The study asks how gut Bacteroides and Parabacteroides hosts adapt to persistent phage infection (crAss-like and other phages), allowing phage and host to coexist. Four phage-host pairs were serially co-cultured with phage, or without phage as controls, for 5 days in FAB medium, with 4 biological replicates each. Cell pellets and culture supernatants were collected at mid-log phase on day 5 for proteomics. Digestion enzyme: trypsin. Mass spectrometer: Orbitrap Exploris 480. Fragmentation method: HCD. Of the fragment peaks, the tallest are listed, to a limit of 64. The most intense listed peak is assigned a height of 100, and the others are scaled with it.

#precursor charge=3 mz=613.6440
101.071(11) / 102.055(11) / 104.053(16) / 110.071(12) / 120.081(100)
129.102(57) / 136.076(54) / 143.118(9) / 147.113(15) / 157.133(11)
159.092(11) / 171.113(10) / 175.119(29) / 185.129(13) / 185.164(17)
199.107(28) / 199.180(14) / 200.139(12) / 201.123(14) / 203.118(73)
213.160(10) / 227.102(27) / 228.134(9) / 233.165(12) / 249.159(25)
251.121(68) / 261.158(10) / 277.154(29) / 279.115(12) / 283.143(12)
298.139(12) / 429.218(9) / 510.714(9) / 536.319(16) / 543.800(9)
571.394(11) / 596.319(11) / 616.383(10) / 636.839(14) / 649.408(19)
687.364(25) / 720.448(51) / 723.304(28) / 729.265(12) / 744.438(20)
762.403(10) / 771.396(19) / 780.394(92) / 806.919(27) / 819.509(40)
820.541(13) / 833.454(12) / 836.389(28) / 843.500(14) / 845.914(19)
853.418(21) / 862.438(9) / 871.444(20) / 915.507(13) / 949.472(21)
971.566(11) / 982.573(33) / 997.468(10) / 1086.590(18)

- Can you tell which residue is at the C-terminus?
  Arginine (R)

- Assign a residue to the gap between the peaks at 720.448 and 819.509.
  The gap comes to 99.061. The residue that fits is valine (V), residue mass 99.068.

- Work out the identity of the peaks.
  y1 (175.119), y4 (536.319), y5 (649.408), y6 (720.448), y7 (819.509), y8 (982.573), y13^2 (771.396), y14^2 (806.919), y15^2 (871.444), b2 (227.102), b3 (298.139), b7 (729.265), b9^2 (510.714), y13-H2O^2 (762.403), y15-H2O^2 (862.438), a2 (199.107), immonium E (102.055), immonium F (120.081), immonium Y (136.076)

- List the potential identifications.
  PEASDNDKYVALTFLR, confident, 99%

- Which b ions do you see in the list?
  b2, b3, b7 and b9.

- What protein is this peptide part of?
  Fumarate hydratase class I (DWX27_11400, A0AAQ0LSI1, Bacteroides intestinalis), residues 78 to 93; the same sequence is also encoded elsewhere (other genes: 3).